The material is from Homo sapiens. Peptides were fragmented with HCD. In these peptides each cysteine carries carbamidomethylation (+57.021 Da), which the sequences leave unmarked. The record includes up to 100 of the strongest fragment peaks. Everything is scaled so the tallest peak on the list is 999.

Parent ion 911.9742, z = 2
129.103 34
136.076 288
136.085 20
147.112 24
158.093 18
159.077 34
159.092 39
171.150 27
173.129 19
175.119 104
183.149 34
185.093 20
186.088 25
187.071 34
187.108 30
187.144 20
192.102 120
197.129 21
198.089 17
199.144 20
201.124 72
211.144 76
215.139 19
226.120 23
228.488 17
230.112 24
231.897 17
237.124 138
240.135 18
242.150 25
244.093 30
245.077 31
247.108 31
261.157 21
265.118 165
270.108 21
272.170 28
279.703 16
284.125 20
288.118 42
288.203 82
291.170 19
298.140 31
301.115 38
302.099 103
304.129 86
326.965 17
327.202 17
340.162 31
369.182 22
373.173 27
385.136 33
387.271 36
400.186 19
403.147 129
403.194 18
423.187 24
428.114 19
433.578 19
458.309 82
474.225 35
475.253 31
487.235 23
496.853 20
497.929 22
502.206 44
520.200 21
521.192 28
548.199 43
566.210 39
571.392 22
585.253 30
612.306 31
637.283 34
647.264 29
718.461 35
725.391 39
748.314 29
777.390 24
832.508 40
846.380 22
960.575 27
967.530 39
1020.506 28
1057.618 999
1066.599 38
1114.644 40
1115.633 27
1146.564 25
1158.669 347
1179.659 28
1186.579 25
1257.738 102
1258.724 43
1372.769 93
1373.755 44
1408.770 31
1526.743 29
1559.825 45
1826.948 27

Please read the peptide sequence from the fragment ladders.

A neutral mass of 1821.934 Da follows from the precursor at m/z 911.9742 with charge 2+.

y ladder, starting at 19.018 for water plus a proton, read from the C-terminus:
y1 175.119: +156.101 = R
y2 288.203: +113.084 = L/I
y3 387.271: +99.068 = V
y4 458.309: +71.038 = A
y5 571.392: +113.083 = L/I
y6 718.461: +147.069 = F
y7 832.508: +114.047 = N
y9 1057.618: +225.110 = perhaps P + Q (order unknown)
y10 1158.669: +101.051 = T
y11 1257.738: +99.069 = V
y12 1372.769: +115.031 = D
Subtract the last y ion from the whole peptide (MH+): 450.17 = a gap, not read here

b series, N-terminal residue first, counted from a proton (1.007):
b2 265.118: +264.111 = perhaps T + Y (order unknown)
b ion 566.210: +301.092 = perhaps D + W (order unknown)

Given the precursor mass, the b ion at 265.118 and the y ion at 1372.769 break bonds that are 186.06 apart: perhaps W, or A + D, or E + G (order unknown)

Sequence with mass gaps: [gap 264.111][gap 186.06]DVT[gap 225.110]NFLAVLR. I and L are not distinguished.

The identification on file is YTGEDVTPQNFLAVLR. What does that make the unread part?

The gap of 264.111 is YT, calculated 264.111.
The gap of 186.06 is GE, calculated 186.064.
The gap of 225.110 is PQ, calculated 225.111.
Peptide mass: 1821.926 Da (calculated).

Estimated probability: 99%
Explained peaks: 136.08 imm Y; 158.09 y1-NH3; 159.08 internal TG; 173.13 internal VT-CO; 175.12 y1; 187.07 internal GE; 201.12 internal VT; 226.12 internal PQ; 237.12 a2; 245.08 internal ED; 247.11 b2-H2O; 265.12 b2; 270.11 internal TGE-H2O; 288.12 internal TGE; 288.20 y2; 302.10 internal GED; 304.13 b3-H2O; 340.16 internal PQN; 387.27 y3; 403.15 internal TGED; 458.31 y4; 548.20 b5-H2O; 566.21 b5; 571.39 y5; 647.26 b6-H2O; 718.46 y6; 748.31 b7-H2O; 832.51 y7; 1057.62 y9; 1158.67 y10; 1257.74 y11; 1372.77 y12